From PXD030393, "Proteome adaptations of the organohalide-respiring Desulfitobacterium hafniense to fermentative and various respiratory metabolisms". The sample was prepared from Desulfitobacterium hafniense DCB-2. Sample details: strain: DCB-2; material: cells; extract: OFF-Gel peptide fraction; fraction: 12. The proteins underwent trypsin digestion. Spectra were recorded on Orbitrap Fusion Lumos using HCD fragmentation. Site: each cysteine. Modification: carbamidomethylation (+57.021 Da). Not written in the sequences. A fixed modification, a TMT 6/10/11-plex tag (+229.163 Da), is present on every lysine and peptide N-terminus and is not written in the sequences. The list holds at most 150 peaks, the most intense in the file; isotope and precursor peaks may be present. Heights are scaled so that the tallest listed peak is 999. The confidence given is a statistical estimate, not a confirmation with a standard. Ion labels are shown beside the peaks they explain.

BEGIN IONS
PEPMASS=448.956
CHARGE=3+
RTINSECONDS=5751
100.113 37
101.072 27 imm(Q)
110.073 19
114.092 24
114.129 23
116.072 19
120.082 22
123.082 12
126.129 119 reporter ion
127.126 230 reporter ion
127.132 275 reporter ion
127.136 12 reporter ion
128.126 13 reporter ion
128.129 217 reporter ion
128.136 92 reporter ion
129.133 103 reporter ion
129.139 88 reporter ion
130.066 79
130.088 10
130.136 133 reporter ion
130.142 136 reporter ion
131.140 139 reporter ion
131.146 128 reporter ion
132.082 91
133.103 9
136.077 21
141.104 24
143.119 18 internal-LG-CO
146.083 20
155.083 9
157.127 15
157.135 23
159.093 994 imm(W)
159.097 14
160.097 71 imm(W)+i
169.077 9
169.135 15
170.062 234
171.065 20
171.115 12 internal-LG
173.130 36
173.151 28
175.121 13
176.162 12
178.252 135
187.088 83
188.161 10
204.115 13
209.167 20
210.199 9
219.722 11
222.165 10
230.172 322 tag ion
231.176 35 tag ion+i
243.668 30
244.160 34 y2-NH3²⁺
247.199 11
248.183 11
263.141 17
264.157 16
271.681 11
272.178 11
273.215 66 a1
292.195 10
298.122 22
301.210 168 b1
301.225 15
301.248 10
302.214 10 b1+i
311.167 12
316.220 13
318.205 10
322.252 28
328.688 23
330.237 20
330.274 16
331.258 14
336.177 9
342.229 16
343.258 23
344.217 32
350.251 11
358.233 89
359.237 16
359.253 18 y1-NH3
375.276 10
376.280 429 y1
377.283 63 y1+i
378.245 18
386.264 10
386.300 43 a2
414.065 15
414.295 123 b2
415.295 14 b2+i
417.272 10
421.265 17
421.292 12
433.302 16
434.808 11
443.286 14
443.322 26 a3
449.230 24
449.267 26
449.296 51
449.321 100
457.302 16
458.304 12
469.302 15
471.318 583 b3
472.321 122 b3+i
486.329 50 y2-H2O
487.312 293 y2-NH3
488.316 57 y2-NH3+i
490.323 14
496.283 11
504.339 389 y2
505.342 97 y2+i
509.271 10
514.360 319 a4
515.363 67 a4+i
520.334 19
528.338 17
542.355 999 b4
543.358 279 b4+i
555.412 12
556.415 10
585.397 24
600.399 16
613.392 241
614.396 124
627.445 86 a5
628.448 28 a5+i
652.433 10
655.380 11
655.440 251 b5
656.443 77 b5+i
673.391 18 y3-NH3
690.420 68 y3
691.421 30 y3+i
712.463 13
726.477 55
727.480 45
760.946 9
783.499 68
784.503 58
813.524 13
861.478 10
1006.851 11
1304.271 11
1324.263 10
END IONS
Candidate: ALGALWQK - 0.99
Modified residues: only the fixed ones
Calculated monoisotopic mass: 1343.8331 Da
Share of listed intensity explained: 74%
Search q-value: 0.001
Protein's organism: Desulfitobacterium hafniense
Order taken from the database: none